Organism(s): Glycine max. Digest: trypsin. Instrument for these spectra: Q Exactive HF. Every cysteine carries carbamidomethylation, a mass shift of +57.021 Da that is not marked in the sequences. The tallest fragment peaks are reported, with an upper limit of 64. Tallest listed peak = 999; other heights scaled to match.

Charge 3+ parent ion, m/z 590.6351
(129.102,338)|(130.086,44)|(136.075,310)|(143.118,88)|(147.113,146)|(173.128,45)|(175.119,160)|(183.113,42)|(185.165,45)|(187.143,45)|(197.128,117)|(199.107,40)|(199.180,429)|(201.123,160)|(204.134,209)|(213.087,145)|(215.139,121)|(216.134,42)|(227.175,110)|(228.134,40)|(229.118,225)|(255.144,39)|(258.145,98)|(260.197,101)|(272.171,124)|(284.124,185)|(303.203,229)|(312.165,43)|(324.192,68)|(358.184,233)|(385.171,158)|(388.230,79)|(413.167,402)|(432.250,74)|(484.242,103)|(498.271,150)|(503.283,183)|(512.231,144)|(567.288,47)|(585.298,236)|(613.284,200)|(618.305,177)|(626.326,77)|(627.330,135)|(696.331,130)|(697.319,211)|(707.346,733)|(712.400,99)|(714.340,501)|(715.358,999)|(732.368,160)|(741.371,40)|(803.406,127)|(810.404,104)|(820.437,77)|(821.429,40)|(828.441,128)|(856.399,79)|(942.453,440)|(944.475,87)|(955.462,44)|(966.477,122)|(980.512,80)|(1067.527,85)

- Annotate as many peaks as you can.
    147.113 y1
  204.134 y2
  303.203 y3
  432.250 y4
  503.283 y5
  618.305 y6
  715.358 y7
  358.184 y7++
  828.441 y8
  585.298 b7
  714.340 b8
  942.453 b10
  129.102 y1-H2O
  130.086 y1-NH3
  312.165 b4-H2O
  567.288 b7-H2O
  696.331 b8-H2O
  697.319 b8-NH3
  810.404 b9-NH3
  201.123 int ID-CO
  213.087 int PD
  216.134 int SK
  229.118 int ID
  284.124 int PDA
  385.171 int PSAE
  413.167 int PDAE
  512.231 int PDAEV
  613.284 int PSAEID

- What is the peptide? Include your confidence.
  1. GGSKPSAEIDLPDAEVGK, 0.99

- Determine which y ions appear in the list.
  y1, y2, y3, y4, y5, y6, y7 and y8.

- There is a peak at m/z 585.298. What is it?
  Identity of m/z 585.298: b7 - the first 7 residues (GGSKPSA), charge 1+.

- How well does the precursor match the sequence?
  The expected m/z is 590.6354, making the error -0.5 ppm.

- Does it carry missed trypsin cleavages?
  There are none.